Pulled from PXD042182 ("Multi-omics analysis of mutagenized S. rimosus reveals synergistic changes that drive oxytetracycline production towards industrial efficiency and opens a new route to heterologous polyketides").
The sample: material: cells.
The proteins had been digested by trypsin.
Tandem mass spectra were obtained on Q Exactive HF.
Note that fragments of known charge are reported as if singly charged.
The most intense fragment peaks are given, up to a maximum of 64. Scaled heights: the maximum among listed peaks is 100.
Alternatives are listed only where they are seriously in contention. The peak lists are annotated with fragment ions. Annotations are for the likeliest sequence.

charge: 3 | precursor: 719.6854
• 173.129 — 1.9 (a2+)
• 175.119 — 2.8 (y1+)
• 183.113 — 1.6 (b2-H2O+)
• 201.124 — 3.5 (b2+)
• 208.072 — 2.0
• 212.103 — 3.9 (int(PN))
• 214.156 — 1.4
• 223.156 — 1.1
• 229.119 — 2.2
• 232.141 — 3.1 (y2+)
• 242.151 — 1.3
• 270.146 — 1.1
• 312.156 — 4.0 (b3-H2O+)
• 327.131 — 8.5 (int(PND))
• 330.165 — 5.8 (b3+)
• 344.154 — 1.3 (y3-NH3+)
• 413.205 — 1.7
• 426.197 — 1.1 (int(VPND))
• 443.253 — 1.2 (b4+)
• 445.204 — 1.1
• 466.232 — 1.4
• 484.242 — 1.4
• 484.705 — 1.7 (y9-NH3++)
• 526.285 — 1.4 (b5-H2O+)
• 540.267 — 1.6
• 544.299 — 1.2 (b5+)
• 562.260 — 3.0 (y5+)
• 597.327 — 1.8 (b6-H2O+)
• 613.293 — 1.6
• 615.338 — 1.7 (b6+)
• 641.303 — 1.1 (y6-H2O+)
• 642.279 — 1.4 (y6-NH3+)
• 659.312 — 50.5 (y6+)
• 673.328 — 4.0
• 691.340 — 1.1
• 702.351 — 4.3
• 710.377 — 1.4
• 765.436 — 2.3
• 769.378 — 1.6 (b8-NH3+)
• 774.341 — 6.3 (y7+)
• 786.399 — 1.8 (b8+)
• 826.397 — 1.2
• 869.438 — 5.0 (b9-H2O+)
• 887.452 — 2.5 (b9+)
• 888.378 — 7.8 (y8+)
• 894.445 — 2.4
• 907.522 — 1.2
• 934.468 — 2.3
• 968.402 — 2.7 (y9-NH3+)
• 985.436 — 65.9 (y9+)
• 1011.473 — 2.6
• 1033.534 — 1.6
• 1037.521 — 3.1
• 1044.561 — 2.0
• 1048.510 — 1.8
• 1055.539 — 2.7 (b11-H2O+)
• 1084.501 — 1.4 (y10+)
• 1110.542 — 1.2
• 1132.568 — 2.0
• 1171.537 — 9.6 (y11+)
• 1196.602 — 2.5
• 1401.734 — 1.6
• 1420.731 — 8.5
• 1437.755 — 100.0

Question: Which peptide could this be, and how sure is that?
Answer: LSELTAGNTVSVPNDPSNEGR (prob. 0.99)

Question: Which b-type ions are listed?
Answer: b2, b3, b4, b5, b6, b8 and b9.

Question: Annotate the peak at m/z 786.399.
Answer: That's b8+ at m/z 786.399, in other words the first 8 residues (LSELTAGN), charge 1+.